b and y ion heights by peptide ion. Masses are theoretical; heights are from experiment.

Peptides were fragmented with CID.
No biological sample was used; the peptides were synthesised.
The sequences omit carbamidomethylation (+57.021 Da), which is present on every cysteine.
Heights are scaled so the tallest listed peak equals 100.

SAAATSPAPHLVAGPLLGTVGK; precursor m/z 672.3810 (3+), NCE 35
pk 230.114 6 <b3>
pk 301.151 7 <b4>
pk 392.750 3 <y8²⁺>
pk 402.198 6 <b5>
pk 404.250 1 <y4>
pk 461.272 4 <y5>
pk 489.230 9 <b6>
pk 552.296 5 <b12²⁺>
pk 562.856 2 <y12²⁺>
pk 574.356 2 <y6>
pk 587.814 5 <b13²⁺>
pk 616.325 7 <b14²⁺>
pk 631.385 2 <y13²⁺>
pk 657.320 3 <b8>
pk 664.852 5 <b15²⁺>
pk 679.911 3 <y14²⁺>
pk 687.440 1 <y7>
pk 715.430 3 <y15²⁺>
pk 721.394 2 <b16²⁺>
pk 763.956 100 <y16²⁺>
pk 777.936 4 <b17²⁺>
pk 784.493 7 <y8>
pk 806.446 1 <b18²⁺>
pk 807.472 64 <y17²⁺>
pk 841.514 11 <y9>
pk 857.996 86 <y18²⁺>
pk 891.432 2 <b10>
pk 893.515 36 <y19²⁺>
pk 912.551 11 <y10>
pk 929.033 39 <y20²⁺>
pk 935.015 1 <b21²⁺>
pk 1011.620 3 <y11>

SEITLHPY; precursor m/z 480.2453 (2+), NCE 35
pk 182.081 3 <y1>
pk 217.082 56 <b2>
pk 279.134 17 <y2>
pk 330.166 17 <b3>
pk 372.208 10 <y6²⁺>
pk 416.193 15 <y3>
pk 431.214 11 <b4>
pk 436.729 1 <y7²⁺>
pk 529.277 17 <y4>
pk 544.298 5 <b5>
pk 630.325 63 <y5>
pk 681.357 15 <b6>
pk 743.409 100 <y6>
pk 778.409 1 <b7>

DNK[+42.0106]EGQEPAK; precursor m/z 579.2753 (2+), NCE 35
pk 218.150 2 <y2>
pk 230.077 6 <b2>
pk 315.203 68 <y3>
pk 357.656 1 <b6²⁺>
pk 400.183 65 <b3>
pk 444.245 33 <y4>
pk 464.740 80 <y8²⁺>
pk 521.762 20 <y9²⁺>
pk 529.225 42 <b4>
pk 572.304 8 <y5>
pk 586.247 1 <b5>
pk 629.325 100 <y6>
pk 714.305 12 <b6>
pk 758.368 92 <y7>
pk 843.348 35 <b7>
pk 928.473 23 <y8>
pk 940.401 1 <b8>
pk 1011.438 10 <b9>

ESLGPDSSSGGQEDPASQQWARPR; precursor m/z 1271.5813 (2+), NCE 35
pk 599.267 14 <b6>
pk 841.903 1 <y15²⁺>
pk 972.451 56 <y18²⁺>
pk 974.406 1 <b11>
pk 1107.002 2 <y21²⁺>
pk 1163.544 2 <y22²⁺>
pk 1196.628 100 <y10>
pk 1207.060 10 <y23²⁺>
pk 1311.655 4 <y11>
pk 1346.534 15 <b14>

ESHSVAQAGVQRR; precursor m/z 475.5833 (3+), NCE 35
pk 217.082 4 <b2>
pk 306.143 1 <b6²⁺>
pk 308.188 5 <y5²⁺>
pk 343.706 3 <y6²⁺>
pk 354.141 1 <b3>
pk 405.691 3 <b8²⁺>
pk 407.736 3 <y7²⁺>
pk 443.254 45 <y8²⁺>
pk 459.279 3 <y3>
pk 492.789 34 <y9²⁺>
pk 536.305 100 <y10²⁺>
pk 604.834 34 <y11²⁺>
pk 625.815 3 <b12²⁺>

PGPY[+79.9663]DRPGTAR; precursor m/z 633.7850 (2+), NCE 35
pk 495.164 2 <b4>
pk 501.278 12 <y5>
pk 508.221 1 <y8²⁺>
pk 556.748 12 <y9²⁺>
pk 585.259 100 <y10²⁺>
pk 610.191 14 <b5>
pk 657.379 8 <y6>
pk 766.292 5 <b6>
pk 1092.451 2 <b10>

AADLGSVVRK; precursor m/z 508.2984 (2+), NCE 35
pk 258.108 47 <b3>
pk 294.695 2 <y5²⁺>
pk 303.214 9 <y2>
pk 323.206 6 <y6²⁺>
pk 371.193 12 <b4>
pk 379.748 64 <y7²⁺>
pk 402.282 16 <y3>
pk 428.214 11 <b5>
pk 435.246 3 <b9²⁺>
pk 437.261 57 <y8²⁺>
pk 472.780 19 <y9²⁺>
pk 501.351 12 <y4>
pk 588.383 27 <y5>
pk 614.314 2 <b7>
pk 645.404 100 <y6>
pk 758.488 17 <y7>
pk 869.484 8 <b9>
pk 873.515 12 <y8>

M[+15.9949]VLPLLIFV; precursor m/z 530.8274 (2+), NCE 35
pk 247.111 1 <b2>
pk 265.155 50 <y2>
pk 360.195 6 <b3>
pk 378.239 14 <y3>
pk 457.248 7 <b4>
pk 491.323 4 <y4>
pk 570.332 2 <b5>
pk 683.416 26 <b6>
pk 701.460 8 <y6>
pk 796.500 100 <b7>
pk 943.569 8 <b8>